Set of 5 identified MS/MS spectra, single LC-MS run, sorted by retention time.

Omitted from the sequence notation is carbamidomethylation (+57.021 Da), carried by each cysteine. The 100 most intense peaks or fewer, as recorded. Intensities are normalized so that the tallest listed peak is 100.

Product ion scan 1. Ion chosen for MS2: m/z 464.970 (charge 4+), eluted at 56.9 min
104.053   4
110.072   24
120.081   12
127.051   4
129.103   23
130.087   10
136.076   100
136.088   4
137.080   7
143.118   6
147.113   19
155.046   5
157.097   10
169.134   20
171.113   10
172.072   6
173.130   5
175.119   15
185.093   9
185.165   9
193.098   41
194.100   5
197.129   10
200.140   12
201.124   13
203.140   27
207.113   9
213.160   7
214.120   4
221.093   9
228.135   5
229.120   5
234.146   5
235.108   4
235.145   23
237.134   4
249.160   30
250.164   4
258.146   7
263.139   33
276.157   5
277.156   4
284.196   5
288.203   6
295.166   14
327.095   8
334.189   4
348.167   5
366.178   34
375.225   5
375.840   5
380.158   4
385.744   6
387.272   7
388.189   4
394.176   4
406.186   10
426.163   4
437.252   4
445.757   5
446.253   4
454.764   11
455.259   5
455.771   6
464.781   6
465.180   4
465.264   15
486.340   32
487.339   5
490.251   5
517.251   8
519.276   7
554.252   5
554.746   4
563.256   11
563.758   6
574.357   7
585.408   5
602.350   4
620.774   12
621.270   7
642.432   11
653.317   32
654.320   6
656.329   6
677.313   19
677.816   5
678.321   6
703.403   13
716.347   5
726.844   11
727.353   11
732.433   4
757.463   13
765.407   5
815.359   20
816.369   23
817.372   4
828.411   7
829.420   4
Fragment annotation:
| m/z | ion |
|---|---|
| 175.119 | y1 +R |
| 406.186 | y3 +AC |
| 519.276 | y4 +I |
| 656.329 | y5 +H |
| 828.411 | y7 +TA |
| 563.256 | y9^2 +CH |
| 375.840 | y9^3 |
| 620.774 | y10^2 +D |
| 677.313 | y11^2 +L |
| 726.844 | y12^2 +V |
| 517.251 | y13^3 +P |
| 388.189 | y13^4 |
| 221.093 | b2 +GY |
| 554.252 | y9-18^2 |
| 554.746 | y9-17^2 |
| 193.098 | a2 |
| 110.072 | imm H |
| 136.076 | imm Y |
| 137.080 | imm Y 13C |
| 194.100 | a2 13C |
| 563.758 | y9^2 13C |
| 621.270 | y10^2 13C |
| 677.816 | y11^2 13C |
| 678.321 | y11^2 13C2 |
| 829.420 | y7 13C |
Suggested sequence: GYSPVLDCHTAHIACR
Reliability: 0.99
Modifications: only the fixed ones
Explained intensity: 31%
Specificity: one end was not made by the enzyme

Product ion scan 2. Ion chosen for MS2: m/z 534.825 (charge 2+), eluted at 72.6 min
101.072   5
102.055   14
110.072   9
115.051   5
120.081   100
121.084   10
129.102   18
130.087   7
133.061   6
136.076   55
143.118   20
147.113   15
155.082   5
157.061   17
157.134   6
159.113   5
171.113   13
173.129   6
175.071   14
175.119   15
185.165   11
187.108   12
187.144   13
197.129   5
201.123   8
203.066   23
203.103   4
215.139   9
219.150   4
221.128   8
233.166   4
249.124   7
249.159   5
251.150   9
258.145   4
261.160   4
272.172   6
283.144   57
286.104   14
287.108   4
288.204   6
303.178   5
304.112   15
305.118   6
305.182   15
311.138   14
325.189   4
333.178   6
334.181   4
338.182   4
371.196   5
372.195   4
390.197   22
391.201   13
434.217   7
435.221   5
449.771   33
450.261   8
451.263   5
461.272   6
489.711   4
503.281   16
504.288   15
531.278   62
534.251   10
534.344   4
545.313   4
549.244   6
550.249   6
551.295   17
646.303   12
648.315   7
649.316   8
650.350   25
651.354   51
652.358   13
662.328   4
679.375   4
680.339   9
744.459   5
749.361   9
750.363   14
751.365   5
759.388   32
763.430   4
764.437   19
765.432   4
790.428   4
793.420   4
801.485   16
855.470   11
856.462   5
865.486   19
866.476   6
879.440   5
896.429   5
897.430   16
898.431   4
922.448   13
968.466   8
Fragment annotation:
| m/z | ion |
|---|---|
| 147.113 | y1 +K |
| 305.182 | y3 +GT |
| 461.272 | y5 +GV |
| 744.459 | y8 +GLI |
| 801.485 | y9 +G |
| 449.771 | y10^2 +P |
| 171.113 | b2 +AV |
| 325.189 | b4 +PG |
| 129.102 | y1-18 |
| 130.087 | y1-17 |
| 143.118 | a2 |
Suggested sequence: AVPGGLIGVGTK
Reliability: 0.90
Modifications: none
Explained intensity: 12%
Specificity: one end was not made by the enzyme

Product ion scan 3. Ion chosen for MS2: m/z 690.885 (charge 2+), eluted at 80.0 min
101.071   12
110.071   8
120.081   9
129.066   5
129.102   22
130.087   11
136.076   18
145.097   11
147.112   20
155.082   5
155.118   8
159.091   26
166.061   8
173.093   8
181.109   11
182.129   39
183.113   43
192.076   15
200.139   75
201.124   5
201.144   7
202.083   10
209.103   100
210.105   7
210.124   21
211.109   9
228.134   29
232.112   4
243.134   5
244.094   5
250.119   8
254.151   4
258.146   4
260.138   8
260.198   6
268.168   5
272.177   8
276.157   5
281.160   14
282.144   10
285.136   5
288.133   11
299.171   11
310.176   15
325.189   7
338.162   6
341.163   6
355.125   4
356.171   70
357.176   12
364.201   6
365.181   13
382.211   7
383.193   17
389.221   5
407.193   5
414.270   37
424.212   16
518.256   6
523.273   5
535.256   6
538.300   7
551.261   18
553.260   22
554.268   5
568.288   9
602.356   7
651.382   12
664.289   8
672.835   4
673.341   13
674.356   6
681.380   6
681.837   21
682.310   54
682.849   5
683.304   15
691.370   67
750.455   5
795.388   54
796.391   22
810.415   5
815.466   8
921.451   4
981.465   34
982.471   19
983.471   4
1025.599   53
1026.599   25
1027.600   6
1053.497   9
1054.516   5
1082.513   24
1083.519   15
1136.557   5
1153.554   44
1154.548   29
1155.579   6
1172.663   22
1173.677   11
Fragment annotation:
| m/z | ion |
|---|---|
| 147.112 | y1 +K |
| 276.157 | y2 +E |
| 602.356 | y5 +NIV |
| 815.466 | y7 +NV |
| 1025.599 | y9 +PI |
| 1172.663 | y10 +F |
| 209.103 | b2 +AH |
| 356.171 | b3 +F |
| 129.102 | y1-18 |
| 130.087 | y1-17 |
| 258.146 | y2-18 |
| 338.162 | b3-18 |
| 181.109 | a2 |
| 325.189 | internal PIN |
| 538.300 | internal PINVN |
| 651.382 | internal PINVNI |
| 110.071 | imm H |
| 120.081 | imm F |
| 210.105 | b2 13C |
| 357.176 | b3 13C |
| 1026.599 | y9 13C |
| 1027.600 | y9 13C2 |
Suggested sequence: AHFPINVNIVEK
Reliability: 0.99
Modifications: none
Explained intensity: 27%
Specificity: one end was not made by the enzyme

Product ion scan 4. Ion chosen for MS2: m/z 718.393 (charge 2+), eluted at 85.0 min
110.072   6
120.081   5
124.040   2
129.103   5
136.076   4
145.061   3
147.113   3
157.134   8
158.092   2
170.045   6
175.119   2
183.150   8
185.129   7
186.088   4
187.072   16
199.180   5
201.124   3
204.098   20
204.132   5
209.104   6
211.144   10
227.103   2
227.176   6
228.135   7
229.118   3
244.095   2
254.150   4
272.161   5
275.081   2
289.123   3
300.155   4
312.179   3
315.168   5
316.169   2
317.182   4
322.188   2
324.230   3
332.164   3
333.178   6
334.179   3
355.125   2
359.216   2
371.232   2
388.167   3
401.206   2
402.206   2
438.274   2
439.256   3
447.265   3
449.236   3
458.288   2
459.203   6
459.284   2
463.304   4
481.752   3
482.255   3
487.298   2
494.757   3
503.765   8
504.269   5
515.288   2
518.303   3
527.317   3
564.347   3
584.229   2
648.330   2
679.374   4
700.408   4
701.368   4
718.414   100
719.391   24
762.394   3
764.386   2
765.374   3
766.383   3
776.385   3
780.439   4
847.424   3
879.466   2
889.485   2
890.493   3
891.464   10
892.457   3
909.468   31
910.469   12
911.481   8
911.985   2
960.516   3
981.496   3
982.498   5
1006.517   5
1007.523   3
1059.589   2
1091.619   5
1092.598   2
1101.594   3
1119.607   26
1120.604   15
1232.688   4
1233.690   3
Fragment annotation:
| m/z | ion |
|---|---|
| 204.098 | y2 +NA |
| 317.182 | y3 +I |
| 527.317 | y5 +PL |
| 227.176 | b2 +II |
| 463.304 | b4 +VH |
| 564.347 | b5 +T |
| 679.374 | b6 +D |
| 909.468 | b8 +TE |
| 1006.517 | b9 +P |
| 503.765 | b9^2 |
| 1119.607 | b10 +L |
| 1232.688 | b11 +I |
| 186.088 | y2-18 |
| 187.072 | y2-17 |
| 300.155 | y3-17 |
| 891.464 | b8-18 |
| 494.757 | b9-18^2 |
| 1101.594 | b10-18 |
| 199.180 | a2 |
| 183.150 | internal PL-28 |
| 211.144 | internal PL |
| 227.103 | internal EP |
| 228.135 | internal IN |
| 324.230 | internal PLI |
| 438.274 | internal PLIN |
| 110.072 | imm H |
| 504.269 | b9^2 13C |
| 910.469 | b8 13C |
| 911.481 | b8 13C2 |
| 1007.523 | b9 13C |
| 1120.604 | b10 13C |
| 1233.690 | b11 13C |
Suggested sequence: IIVHTDTEPLINA
Reliability: 0.99
Modifications: none
Explained intensity: 42%
Specificity: one end was not made by the enzyme

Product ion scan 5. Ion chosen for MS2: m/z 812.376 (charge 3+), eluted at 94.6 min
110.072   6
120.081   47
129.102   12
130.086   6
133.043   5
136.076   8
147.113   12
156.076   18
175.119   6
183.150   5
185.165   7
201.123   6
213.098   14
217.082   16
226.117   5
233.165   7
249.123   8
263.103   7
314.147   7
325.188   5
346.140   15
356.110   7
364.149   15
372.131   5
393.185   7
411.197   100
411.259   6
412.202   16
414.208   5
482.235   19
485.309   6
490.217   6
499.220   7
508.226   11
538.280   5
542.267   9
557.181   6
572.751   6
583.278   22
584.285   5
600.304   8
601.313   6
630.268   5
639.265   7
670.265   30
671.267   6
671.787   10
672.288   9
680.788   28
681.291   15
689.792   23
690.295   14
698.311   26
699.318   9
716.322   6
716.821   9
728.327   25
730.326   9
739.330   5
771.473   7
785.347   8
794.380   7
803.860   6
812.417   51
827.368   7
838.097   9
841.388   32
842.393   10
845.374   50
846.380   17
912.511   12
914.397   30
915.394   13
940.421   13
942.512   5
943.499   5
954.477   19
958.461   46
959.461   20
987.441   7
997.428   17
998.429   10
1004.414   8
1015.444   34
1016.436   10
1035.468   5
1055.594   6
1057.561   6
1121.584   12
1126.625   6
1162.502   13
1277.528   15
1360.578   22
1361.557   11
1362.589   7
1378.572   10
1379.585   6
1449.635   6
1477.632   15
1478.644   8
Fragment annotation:
| m/z | ion |
|---|---|
| 156.076 | y1 +H |
| 213.098 | y2 +G |
| 314.147 | y3 +T |
| 411.197 | y4 +P |
| 482.235 | y5 +A |
| 583.278 | y6 +T |
| 698.311 | y7 +D |
| 845.374 | y8 +F |
| 958.461 | y9 +I |
| 414.208 | b3 +RQE |
| 542.267 | b4 +Q |
| 728.327 | b6 +GE |
| 785.347 | b7 +G |
| 393.185 | b7^2 |
| 914.397 | b8 +E |
| 1015.444 | b9 +T |
| 508.226 | b9^2 |
| 1162.502 | b10 +F |
| 1277.528 | b11 +D |
| 639.265 | b11^2 |
| 1378.572 | b12 +T |
| 689.792 | b12^2 |
| 1477.632 | b13 +V |
| 739.330 | b13^2 |
| 827.368 | y8-18 |
| 997.428 | b9-18 |
| 499.220 | b9-18^2 |
| 572.751 | b10-18^2 |
| 630.268 | b11-18^2 |
| 1360.578 | b12-18 |
| 1361.557 | b12-17 |
| 680.788 | b12-18^2 |
| 730.326 | b13-18^2 |
| 987.441 | a9 |
| 201.123 | internal TV |
| 217.082 | internal DT |
| 249.123 | internal TF |
| 263.103 | internal FD |
| 346.140 | internal TFD-18 |
| 364.149 | internal TFD |
| 110.072 | imm H |
| 120.081 | imm F |
| 412.202 | y4 13C |
| 584.285 | y6 13C |
| 681.291 | b12-18^2 13C |
| 690.295 | b12^2 13C |
| 699.318 | y7 13C |
| 846.380 | y8 13C |
| 915.394 | b8 13C |
| 959.461 | y9 13C |
| 998.429 | b9-18 13C |
| 1379.585 | b12 13C |
| 1478.644 | b13 13C |
Suggested sequence: RQEQGEGETFDTVIFDTAPTGH
Reliability: 0.99
Modifications: none
Explained intensity: 66%
Specificity: one end was not made by the enzyme

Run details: The peptides come from proteins digested with trypsin. Fragmentation was done with HCD.